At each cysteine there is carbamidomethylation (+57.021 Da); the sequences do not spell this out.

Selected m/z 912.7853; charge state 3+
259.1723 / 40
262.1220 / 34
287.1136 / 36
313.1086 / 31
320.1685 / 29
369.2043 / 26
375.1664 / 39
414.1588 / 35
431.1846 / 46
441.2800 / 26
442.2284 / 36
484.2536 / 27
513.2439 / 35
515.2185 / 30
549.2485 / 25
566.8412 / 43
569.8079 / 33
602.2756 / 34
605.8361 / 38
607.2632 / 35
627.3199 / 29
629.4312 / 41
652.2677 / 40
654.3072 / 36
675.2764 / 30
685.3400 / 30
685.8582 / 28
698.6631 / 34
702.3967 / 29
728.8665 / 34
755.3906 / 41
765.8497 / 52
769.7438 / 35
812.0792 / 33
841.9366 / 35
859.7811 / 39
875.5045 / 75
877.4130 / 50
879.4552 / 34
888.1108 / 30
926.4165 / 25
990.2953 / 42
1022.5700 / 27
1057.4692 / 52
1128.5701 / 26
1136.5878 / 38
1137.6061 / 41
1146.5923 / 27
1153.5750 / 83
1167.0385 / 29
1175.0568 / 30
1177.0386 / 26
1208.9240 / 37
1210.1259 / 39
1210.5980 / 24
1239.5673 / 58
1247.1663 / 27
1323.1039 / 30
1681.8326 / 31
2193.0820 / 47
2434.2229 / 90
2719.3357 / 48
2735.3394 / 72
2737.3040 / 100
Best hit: GSGTQLFDHIAECLANFMDKLQIK - 90%
Mods: only the fixed ones | Molecular formula: C120H190N32O37S2 | Theoretical neutral mass: 2735.3411 Da | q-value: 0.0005 | Organism: Mus musculus | Precursor neutral mass: 2735.334 Da | Order taken from the database: G1-T4, F7-N16, M18-D19, K20-L21, Q22-K24
Explained peaks:
- internal MDK, 375.1664
- b5-NH3, 414.1588
- b5, 431.1846
- internal LFDH, 513.2439
- y5, 629.4312
- y7, 875.5045
- b9-NH3, 926.4165
- y8, 1022.5700
- y19(2+), 1153.5750
- b21(2+), 1175.0568
- b12-NH3, 1239.5673
- y18, 2193.0820
- y20, 2434.2229

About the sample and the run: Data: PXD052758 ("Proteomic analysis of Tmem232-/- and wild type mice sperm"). The sample derives from Mus musculus. Conditions of this sample: material: sperm from caudal epididymis; time: 8 weeks old; multiplexed genotypes: Tmem232 knockout and wild type. The enzyme used for digestion was trypsin. Acquisition instrument: timsTOF Pro. Where isotope peaks gave a fragment's charge, it was converted to its singly charged m/z.